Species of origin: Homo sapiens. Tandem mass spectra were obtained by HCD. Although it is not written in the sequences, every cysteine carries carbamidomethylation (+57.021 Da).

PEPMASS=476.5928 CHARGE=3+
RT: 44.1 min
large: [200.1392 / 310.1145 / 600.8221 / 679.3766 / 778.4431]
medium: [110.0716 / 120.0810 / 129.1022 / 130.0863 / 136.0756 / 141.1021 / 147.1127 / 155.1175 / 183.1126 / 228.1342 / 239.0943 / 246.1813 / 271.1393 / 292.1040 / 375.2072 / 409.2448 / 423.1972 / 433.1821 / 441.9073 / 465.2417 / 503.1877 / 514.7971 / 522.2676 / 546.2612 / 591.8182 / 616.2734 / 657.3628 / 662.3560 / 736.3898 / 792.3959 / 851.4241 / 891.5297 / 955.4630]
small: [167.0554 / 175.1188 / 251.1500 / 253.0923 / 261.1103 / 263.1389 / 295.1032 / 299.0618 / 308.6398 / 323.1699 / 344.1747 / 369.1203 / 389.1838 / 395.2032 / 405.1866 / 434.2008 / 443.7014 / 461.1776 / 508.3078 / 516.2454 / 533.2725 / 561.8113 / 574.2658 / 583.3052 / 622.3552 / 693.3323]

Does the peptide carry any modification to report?
No, there is none to report.

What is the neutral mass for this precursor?
Take the m/z, subtract 1.00728, multiply what remains by 3, and you get 1426.757 Da.

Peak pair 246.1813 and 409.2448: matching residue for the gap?
Here the gap is 163.0635, a match for tyrosine (Y) with its residue mass of 163.0633.

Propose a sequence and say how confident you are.
NLGDHLVGNVYVK - very high, 99%

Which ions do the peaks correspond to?
immonium H	110.0716
y1-H2O	129.1022
y1-NH3	130.0863
immonium Y	136.0756
y1	147.1127
a2	200.1392
b2	228.1342
y2	246.1813
int HL	251.1500
int DH	253.0923
int VY	263.1389
int VGN	271.1393
int GDH	310.1145
y3	409.2448
int LGDH	423.1972
int GNVY	434.2008
int DHLV	465.2417
y4	508.3078
y9++	514.7971
y11-H2O++	591.8182
y11++	600.8221
y5	622.3552
y12++	657.3628
y6-NH3	662.3560
y6	679.3766
y7	778.4431
y8	891.5297

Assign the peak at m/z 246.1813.
The m/z 246.1813 peak is y2, meaning the last 2 residues (VK), charge 1+.

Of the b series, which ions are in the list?
b2.